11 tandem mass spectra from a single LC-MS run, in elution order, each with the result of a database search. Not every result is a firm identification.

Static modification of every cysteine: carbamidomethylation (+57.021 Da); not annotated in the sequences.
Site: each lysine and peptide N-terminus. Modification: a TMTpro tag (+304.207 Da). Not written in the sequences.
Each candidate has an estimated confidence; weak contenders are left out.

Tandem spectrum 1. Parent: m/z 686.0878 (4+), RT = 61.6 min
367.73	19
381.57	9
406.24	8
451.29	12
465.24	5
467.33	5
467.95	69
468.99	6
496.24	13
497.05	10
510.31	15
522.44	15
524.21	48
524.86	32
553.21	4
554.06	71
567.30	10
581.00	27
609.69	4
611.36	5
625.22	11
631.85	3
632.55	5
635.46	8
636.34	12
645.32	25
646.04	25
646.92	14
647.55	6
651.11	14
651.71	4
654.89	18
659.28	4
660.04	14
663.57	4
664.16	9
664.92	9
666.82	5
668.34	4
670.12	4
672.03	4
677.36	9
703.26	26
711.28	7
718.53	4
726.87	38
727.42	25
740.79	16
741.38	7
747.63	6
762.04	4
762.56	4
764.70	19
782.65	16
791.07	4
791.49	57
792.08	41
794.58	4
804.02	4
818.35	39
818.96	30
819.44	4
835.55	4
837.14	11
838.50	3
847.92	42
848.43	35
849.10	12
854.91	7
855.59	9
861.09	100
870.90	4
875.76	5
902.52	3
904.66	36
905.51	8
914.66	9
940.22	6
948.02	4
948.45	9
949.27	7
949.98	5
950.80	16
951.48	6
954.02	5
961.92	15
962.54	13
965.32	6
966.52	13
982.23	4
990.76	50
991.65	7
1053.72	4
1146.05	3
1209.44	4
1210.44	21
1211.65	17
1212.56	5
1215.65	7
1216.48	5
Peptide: CCHGDLLECADDRAELAK
ID confidence: 0.99
Source protein: Albumin (Alb, P07724) | Observed mass: 2740.322 Da
Fragment annotation: 554.06 y7^2; 467.95 b5^2; 791.49 y11^2; 990.76 y15^2; 524.21 b6^2; 847.92 y12^2; 818.35 b11^2; 726.87 y10^2; 904.66 y13^2; 581.00 b7^2; 703.26 b15^3; 645.32 b8^2; 764.70 y4 or b17^3; 740.79 b16^3; 961.92 y14^2; 522.44 y2; 451.29 y1; 625.22 b2; 635.46 y3; 465.24 b1; 835.55 y5; 1146.05 b17^2

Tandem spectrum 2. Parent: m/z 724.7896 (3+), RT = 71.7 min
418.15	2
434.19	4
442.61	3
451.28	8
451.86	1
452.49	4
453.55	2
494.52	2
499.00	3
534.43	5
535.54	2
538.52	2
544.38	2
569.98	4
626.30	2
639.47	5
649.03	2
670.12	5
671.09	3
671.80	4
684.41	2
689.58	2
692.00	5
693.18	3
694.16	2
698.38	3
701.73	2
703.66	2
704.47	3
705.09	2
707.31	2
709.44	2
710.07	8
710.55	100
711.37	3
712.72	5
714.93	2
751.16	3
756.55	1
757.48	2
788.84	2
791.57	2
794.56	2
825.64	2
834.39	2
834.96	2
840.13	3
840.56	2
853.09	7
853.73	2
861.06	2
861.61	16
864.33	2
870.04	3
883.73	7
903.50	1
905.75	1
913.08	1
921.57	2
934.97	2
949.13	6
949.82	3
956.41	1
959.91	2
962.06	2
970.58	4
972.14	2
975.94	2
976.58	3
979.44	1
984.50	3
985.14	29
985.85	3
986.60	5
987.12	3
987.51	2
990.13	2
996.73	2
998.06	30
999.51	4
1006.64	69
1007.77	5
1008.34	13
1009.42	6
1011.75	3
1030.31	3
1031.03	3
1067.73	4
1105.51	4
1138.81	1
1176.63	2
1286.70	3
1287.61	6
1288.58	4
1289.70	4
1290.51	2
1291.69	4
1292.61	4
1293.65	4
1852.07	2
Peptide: ER(cit)SGVSLAALKK
ID confidence: 0.90
Observed mass: 2171.347 Da
Fragment annotation: 710.55 y8-H2O^2; 861.61 b11^2; 451.28 y1; 883.73 y2; 670.12 y7^2; 534.43 y4^2; 569.98 y5^2; 1067.73 y4; 434.19 b1; 1105.51 b8; 870.04 y11^2; 1176.63 b9

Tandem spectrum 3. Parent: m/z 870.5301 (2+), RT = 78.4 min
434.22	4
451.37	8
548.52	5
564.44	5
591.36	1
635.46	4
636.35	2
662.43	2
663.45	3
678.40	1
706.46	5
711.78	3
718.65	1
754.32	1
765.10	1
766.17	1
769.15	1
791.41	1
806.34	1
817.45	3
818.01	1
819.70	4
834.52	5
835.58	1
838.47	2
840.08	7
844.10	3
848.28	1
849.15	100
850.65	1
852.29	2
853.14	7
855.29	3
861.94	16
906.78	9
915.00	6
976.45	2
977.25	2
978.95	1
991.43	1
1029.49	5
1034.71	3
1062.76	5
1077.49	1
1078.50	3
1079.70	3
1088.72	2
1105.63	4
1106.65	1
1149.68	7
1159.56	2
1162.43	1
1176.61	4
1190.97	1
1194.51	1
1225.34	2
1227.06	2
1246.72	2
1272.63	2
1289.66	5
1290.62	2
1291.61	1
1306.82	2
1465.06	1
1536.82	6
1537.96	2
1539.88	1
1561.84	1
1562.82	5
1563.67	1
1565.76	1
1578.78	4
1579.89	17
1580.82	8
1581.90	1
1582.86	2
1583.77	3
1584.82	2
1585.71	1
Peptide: ER(cit)SGVSLAALK
ID confidence: 0.90
Observed mass: 1739.046 Da
Fragment annotation: 906.78 y6; 451.37 y1; 1149.68 y9; 834.52 b5; 564.44 y2; 706.46 y4; 1062.76 y8; 1289.66 b10; 1176.61 b9; 1105.63 b8; 635.46 y3; 819.70 y5; 817.45 b5-NH3; 1034.71 b7; 1272.63 b10-NH3; 1088.72 b8-NH3; 1290.62 b10 13C; 636.35 y3 13C; 835.58 b5 13C; 1106.65 b8 13C

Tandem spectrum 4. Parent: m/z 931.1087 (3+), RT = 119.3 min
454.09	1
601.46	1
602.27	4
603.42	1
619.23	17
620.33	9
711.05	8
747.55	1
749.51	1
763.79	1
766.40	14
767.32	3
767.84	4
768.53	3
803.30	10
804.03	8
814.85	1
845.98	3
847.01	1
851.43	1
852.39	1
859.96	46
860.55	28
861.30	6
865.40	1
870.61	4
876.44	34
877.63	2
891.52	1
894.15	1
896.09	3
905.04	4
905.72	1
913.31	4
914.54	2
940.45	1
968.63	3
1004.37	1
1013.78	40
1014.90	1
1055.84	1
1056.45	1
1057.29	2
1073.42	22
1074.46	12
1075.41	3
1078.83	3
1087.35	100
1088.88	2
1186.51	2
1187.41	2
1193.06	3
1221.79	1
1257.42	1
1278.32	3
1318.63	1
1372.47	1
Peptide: QTFTGHESDINAICFFPNGNAF
ID confidence: 0.90
Source protein: Guanine nucleotide-binding protein G(I)/G(S)/G(T) subunit beta-1 (Gnb1, P62874) | Observed mass: 2790.304 Da
Fragment annotation: 1087.35 b16^2; 859.96 b13^2; 1013.78 b15^2; 1073.42 y9; 619.23 y6; 766.40 y7; 1074.46 y9 13C; 803.30 b12^2; 620.33 y6 13C; 711.05 b10^2; 767.84 b11^2; 602.27 y6-NH3; 913.31 y8; 767.32 y7 13C; 1278.32 b20^2; 1193.06 b18^2; 603.42 y6-NH3 13C

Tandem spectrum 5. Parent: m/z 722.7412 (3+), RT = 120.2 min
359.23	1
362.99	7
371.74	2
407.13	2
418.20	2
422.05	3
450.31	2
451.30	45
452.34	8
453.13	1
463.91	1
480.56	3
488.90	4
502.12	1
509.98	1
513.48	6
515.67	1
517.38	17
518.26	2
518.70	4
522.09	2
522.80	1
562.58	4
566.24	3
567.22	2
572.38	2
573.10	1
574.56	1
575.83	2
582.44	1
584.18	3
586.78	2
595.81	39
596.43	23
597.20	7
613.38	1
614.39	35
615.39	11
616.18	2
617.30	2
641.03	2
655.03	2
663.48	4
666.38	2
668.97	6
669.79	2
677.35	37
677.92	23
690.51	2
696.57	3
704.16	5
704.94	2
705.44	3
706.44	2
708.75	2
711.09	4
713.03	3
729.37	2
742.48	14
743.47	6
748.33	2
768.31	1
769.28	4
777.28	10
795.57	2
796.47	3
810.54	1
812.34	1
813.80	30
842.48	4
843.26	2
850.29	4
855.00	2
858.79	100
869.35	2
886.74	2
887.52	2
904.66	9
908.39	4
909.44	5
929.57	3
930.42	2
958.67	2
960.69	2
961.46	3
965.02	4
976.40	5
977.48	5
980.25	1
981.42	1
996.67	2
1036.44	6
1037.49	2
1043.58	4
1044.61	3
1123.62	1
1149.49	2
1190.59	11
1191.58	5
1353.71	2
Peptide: LVPDLSNFYAQYK
ID confidence: 0.99
Source protein: Succinate dehydrogenase [ubiquinone] iron-sulfur subunit, mitochondrial (Sdhb, Q9CQA3) | Observed mass: 2165.202 Da
Fragment annotation: 858.79 b12^2; 451.30 y1; 595.81 b8^2; 677.35 b9^2; 614.39 y2 or b3; 517.38 b2; 742.48 y3; 1190.59 b8; 777.28 y10^2 or b11^2; 452.34 y1 13C; 743.47 y3 13C; 1191.58 b8 13C; 1043.58 b7; 842.48 b5; 1044.61 b7 13C; 796.47 y4-NH3; 713.03 b10^2; 929.57 b6; 518.26 b2 13C; 371.74 y3^2; 1123.62 y6

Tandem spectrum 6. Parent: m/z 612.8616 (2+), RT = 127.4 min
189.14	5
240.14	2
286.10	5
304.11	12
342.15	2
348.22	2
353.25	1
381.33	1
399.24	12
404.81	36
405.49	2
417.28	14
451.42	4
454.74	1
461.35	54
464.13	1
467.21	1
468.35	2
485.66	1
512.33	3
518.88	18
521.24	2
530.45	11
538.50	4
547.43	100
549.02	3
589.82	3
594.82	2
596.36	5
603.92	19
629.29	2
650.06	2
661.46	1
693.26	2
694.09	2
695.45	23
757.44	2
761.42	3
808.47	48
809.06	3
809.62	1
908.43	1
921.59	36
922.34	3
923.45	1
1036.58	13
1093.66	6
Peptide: YQVLLDGL
ID confidence: 0.99
Source protein: V-type proton ATPase subunit E 1 (Atp6v1e1, P50518) | Observed mass: 1223.709 Da
Fragment annotation: 808.47 b4; 921.59 b5; 695.45 b3; 603.92 parent-H2O^2; 417.28 y4; 1036.58 b6; 399.24 y4-H2O; 304.11 y3; 530.45 y5; 1093.66 b7; 286.10 y3-H2O; 596.36 b2; 189.14 y2; 512.33 y5-H2O; 468.35 b1

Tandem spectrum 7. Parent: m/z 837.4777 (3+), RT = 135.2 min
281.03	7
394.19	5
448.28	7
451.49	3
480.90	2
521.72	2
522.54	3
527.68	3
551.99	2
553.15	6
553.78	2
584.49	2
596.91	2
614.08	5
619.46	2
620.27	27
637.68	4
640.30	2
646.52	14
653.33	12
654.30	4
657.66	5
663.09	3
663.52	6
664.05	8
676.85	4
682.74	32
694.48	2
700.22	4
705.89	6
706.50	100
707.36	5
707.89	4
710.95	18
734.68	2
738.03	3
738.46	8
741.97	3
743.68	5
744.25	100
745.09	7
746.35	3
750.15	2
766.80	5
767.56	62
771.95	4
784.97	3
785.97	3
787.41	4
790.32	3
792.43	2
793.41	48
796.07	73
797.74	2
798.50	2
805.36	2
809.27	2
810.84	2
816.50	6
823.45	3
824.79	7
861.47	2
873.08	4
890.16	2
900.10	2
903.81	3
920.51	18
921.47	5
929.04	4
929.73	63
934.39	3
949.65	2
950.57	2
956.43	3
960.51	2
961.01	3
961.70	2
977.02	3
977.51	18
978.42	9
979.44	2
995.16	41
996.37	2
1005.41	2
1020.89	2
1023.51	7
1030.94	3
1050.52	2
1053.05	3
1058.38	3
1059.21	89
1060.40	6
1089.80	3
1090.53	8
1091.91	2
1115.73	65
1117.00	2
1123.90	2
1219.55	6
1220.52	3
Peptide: TGKPLSVELGPGIMGAIFD
ID confidence: 0.99
Source protein: V-type proton ATPase catalytic subunit A (Atp6v1a, P50516) | Observed mass: 2509.411 Da
Fragment annotation: 1059.21 b16^2; 796.07 b10^2; 1115.73 b17^2; 929.73 b13^2; 767.56 b9^2; 995.16 b14^2; 920.51 y9; 710.95 b8^2; 977.51 y10; 646.52 b7^2; 653.33 y6; 978.42 y10 13C; 1090.53 y11; 1219.55 y12; 394.19 y3; 921.47 y9 13C; 654.30 y6 13C; 873.08 b12^2; 823.45 y8; 1220.52 y12 13C

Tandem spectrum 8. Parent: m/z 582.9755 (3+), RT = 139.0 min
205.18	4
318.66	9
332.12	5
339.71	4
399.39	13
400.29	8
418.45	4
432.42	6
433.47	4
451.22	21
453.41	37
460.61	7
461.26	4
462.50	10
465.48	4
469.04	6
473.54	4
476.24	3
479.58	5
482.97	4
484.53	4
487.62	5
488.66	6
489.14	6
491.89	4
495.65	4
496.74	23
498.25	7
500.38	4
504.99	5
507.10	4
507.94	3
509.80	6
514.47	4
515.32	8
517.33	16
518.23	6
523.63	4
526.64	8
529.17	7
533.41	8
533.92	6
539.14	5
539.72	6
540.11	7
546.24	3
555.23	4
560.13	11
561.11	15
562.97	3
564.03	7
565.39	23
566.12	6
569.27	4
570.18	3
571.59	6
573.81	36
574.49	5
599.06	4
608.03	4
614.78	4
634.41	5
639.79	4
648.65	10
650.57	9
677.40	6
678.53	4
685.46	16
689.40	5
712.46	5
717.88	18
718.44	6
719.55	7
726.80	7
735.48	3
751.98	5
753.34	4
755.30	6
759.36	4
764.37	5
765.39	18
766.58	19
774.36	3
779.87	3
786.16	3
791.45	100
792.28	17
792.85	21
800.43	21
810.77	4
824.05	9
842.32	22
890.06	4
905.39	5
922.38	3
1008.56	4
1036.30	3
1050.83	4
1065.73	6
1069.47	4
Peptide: LFIGGLSFETTEE
ID confidence: 0.90
Source protein: Heterogeneous nuclear ribonucleoproteins A2/B1 (Hnrnpa2b1, O88569) | Observed mass: 1745.905 Da
Fragment annotation: 791.45 b12-H2O^2; 453.41 b6^2; 565.39 b2; 496.74 b7^2; 842.32 y7; 800.43 b12^2; 685.46 b10^2; 650.57 a3; 755.30 y6; 1069.47 y10; 418.45 b1; 735.48 b4

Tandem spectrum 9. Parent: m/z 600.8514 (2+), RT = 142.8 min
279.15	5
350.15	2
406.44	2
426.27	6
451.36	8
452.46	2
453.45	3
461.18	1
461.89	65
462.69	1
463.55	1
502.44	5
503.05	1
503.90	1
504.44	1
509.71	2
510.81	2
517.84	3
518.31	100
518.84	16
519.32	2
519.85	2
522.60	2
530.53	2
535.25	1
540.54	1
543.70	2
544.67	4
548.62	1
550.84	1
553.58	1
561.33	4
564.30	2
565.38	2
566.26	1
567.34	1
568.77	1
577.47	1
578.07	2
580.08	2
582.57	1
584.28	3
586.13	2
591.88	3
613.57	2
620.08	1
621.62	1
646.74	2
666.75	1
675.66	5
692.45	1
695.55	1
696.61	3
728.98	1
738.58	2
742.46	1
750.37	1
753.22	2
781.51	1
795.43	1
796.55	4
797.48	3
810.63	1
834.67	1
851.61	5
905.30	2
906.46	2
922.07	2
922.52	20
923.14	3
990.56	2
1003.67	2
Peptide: TQGFLALF
ID confidence: 0.55
Observed mass: 1199.688 Da
Fragment annotation: 922.52 b6; 279.15 y2; 851.61 b5; 591.88 parent-H2O^2; 350.15 y3

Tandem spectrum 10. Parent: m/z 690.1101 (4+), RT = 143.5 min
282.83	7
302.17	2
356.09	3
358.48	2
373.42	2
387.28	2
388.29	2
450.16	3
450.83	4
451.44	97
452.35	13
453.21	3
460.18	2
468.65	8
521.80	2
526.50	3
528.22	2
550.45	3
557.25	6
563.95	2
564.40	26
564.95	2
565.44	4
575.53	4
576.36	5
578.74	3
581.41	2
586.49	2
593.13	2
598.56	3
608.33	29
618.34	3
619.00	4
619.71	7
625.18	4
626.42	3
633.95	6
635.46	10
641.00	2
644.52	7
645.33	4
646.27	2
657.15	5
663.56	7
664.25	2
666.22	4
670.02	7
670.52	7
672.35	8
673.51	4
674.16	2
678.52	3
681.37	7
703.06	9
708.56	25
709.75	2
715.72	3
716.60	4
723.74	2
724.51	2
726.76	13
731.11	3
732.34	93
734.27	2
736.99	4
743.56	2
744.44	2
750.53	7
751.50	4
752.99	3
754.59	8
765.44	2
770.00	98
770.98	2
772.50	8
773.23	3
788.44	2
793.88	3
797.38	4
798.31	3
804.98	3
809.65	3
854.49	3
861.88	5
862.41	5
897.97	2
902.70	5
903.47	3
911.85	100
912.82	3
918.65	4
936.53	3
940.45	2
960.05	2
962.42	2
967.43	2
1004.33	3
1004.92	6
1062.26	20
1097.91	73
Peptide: not identified
Observed mass: 2756.411 Da

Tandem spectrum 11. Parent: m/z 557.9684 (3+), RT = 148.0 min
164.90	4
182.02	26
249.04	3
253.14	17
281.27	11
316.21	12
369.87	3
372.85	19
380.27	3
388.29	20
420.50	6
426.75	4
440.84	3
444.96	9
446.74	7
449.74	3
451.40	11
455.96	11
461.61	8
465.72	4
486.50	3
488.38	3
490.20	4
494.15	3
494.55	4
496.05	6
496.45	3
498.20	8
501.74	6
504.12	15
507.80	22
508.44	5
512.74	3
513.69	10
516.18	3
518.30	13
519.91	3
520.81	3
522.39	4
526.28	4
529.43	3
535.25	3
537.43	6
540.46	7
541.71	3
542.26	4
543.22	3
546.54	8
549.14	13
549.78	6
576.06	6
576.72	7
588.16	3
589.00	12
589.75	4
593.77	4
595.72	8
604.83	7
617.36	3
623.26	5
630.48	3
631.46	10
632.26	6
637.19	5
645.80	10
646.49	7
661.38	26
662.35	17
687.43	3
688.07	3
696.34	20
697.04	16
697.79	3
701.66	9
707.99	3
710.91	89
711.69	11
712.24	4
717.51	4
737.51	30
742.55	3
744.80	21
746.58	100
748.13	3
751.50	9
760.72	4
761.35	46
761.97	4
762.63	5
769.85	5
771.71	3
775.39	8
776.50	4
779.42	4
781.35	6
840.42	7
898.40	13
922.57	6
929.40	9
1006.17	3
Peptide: NVLIFDLGGGTFD
ID confidence: 0.90
Observed mass: 1670.883 Da
Fragment annotation: 761.35 b12-H2O^2; 744.80 b4; 696.34 b11^2; 504.12 b6^2; 518.30 b2; 589.00 b8^2; 281.27 y2; 631.46 b3; 645.80 b10^2; 496.45 y5

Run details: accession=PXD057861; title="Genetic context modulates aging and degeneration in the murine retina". The sample is from Mus musculus. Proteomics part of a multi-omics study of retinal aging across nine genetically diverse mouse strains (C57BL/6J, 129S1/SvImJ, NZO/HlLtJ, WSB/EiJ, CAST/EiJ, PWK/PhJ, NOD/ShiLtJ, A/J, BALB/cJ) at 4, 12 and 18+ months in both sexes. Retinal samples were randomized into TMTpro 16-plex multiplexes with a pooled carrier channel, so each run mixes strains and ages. Sample details: material: retina; mixed conditions: nine mouse strains at 4, 12 and 18 months, both sexes, plus pooled carrier channel. The digest was prepared with trypsin. Fragmentation was carried out by CID, with Orbitrap Eclipse as the instrument. Fragment masses are of low resolution, good to about 0.5 m/z.